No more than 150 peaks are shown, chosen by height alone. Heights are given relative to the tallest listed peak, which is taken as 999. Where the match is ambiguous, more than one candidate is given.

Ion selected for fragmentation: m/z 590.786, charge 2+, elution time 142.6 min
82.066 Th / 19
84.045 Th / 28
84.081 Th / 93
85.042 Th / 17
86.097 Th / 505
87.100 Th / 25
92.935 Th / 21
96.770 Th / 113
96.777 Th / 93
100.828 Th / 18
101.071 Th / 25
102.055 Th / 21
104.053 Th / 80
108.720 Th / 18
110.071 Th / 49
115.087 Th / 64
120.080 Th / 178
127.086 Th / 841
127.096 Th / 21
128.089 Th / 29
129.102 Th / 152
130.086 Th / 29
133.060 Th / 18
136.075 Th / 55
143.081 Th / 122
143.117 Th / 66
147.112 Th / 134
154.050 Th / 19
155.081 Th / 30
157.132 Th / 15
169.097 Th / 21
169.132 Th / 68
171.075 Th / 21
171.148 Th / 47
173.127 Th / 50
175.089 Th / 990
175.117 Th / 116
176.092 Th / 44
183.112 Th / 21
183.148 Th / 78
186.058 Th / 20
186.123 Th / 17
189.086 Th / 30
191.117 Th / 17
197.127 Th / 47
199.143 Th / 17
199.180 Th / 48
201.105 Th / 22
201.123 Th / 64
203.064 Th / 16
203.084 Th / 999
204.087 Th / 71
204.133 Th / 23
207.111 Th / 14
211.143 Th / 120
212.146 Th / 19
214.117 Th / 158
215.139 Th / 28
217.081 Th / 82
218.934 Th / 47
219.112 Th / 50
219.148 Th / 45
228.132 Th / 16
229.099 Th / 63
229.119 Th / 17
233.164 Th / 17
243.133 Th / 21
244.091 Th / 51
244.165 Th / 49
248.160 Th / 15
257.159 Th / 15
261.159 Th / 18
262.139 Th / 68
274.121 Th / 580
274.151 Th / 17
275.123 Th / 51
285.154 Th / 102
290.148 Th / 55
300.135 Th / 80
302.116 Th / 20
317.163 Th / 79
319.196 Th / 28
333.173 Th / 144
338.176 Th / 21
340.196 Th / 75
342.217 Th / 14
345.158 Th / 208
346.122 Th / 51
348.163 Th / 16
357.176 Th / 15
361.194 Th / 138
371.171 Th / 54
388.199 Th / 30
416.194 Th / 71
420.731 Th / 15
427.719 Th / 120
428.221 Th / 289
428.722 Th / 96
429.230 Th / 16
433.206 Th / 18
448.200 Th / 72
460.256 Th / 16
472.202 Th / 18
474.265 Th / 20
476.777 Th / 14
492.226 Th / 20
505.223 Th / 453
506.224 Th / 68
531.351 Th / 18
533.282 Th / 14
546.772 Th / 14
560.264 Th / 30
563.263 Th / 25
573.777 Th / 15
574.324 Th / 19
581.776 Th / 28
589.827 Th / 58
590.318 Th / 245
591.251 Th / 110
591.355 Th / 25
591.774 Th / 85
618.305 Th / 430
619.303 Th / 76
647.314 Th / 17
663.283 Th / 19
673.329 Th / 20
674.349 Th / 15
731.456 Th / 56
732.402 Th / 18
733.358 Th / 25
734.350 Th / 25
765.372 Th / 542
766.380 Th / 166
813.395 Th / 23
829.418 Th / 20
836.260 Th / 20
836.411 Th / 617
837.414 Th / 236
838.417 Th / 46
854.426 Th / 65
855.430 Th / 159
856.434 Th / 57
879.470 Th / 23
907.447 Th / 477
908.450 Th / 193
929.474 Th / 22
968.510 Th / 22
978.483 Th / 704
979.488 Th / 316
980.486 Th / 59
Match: AMAAAFLGDADK (prob. 99%)
Modifications: none
Elemental formula: C51H81N13O17S
Monoisotopic mass: 1179.5594 Da
Order taken from the database: A1-M2
Interpreted peaks:
m/z 147.112: y1
m/z 262.139: y2
m/z 333.173: y3
m/z 448.200: y4
m/z 505.223: y5
m/z 618.305: y6
m/z 765.372: y7
m/z 836.411: y8
m/z 907.447: y9
m/z 978.483: y10
m/z 203.084: b2
m/z 274.121: b3
m/z 345.158: b4
m/z 416.194: b5
m/z 563.263: b6
m/z 129.102: y1-H2O
m/z 130.086: y1-NH3
m/z 175.089: a2
m/z 317.163: a4
m/z 388.199: a5
m/z 581.776: p-H2O++
m/z 115.087: internal AA-CO
m/z 143.081: internal AA
m/z 191.117: internal AF-CO
m/z 214.117: internal AAA
m/z 219.112: internal AF
m/z 233.164: internal FL-CO
m/z 244.091: internal GDA
m/z 261.159: internal FL
m/z 290.148: internal AAF
m/z 357.176: internal LGDA
m/z 433.206: internal FLGD
m/z 84.081: imm(K-NH3)
m/z 86.097: imm(L/I)
m/z 104.053: imm(M)
m/z 120.080: imm(F)
m/z 87.100: imm(L/I) isotope
m/z 176.092: a2 isotope
m/z 204.087: b2 isotope
m/z 275.123: b3 isotope
m/z 506.224: y5 isotope
m/z 619.303: y6 isotope
m/z 766.380: y7 isotope
m/z 837.414: y8 isotope
m/z 838.417: y8 2nd isotope
m/z 908.450: y9 isotope
m/z 979.488: y10 isotope
m/z 980.486: y10 2nd isotope

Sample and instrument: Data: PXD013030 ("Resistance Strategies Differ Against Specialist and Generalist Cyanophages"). Recorded for this sample: organism: Synechococcus; treatment: cyanophage infection. Digestion protease: trypsin. Instrument: Q Exactive (fragmentation by HCD).